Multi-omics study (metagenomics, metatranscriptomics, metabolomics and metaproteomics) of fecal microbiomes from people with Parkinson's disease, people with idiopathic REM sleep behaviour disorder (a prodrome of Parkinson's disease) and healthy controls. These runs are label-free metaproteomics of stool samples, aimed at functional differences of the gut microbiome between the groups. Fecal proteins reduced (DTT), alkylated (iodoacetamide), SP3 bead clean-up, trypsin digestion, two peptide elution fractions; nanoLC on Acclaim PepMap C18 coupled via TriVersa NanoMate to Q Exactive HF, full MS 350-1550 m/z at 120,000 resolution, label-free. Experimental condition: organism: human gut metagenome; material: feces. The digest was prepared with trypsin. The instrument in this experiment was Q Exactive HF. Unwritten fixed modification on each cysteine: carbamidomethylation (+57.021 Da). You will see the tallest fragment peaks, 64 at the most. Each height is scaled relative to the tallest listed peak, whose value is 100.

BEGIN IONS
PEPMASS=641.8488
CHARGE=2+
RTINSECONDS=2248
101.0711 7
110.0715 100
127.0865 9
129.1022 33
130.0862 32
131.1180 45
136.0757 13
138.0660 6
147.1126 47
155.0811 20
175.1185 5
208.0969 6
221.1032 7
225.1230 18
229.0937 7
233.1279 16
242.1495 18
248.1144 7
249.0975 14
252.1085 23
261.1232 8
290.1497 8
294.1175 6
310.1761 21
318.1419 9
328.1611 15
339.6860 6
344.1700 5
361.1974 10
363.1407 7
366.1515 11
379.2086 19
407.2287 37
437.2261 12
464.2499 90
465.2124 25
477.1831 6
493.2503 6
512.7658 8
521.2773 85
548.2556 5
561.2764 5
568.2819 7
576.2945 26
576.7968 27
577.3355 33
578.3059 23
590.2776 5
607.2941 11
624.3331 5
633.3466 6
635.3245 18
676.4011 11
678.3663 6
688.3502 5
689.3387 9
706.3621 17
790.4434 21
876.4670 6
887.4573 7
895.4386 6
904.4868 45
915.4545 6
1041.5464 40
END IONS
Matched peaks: 147.1126: y1 | 310.1761: y2 | 407.2287: y3 | 464.2499: y4 | 577.3355: y5 | 676.4011: y6 | 790.4434: y7 | 904.4868: y8 | 1041.5464: y9 | 521.2773: y9 2+ | 242.1495: b2 | 379.2086: b3 | 493.2503: b4 | 607.2941: b5 | 706.3621: b6 | 876.4670: b8 | 129.1022: y1-H2O | 130.0862: y1-NH3 | 887.4573: y8-NH3 | 512.7658: y9-NH3 2+ | 576.7968: y10-NH3 2+ | 225.1230: b2-NH3 | 361.1974: b3-H2O | 688.3502: b6-H2O | 689.3387: b6-NH3 | 678.3663: a6 | 127.0865: GP-CO internal | 155.0811: GP internal | 229.0937: NN internal | 233.1279: PY-CO internal | 252.1085: HN internal | 261.1232: PY internal | 318.1419: GPY internal | 328.1611: NNV internal | 366.1515: HNN internal | 101.0711: Imm-Q | 110.0715: Imm-H | 136.0757: Imm-Y
Rank 1: IQHNNVIGPYK
Estimated confidence: 99%
Mods: none | Molecular formula: C58H91N17O16 | Monoisotopic mass: 1281.6830 Da | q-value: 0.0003 | Observed mass: 1281.683 Da | Residues the ladder does not order: I1-Q2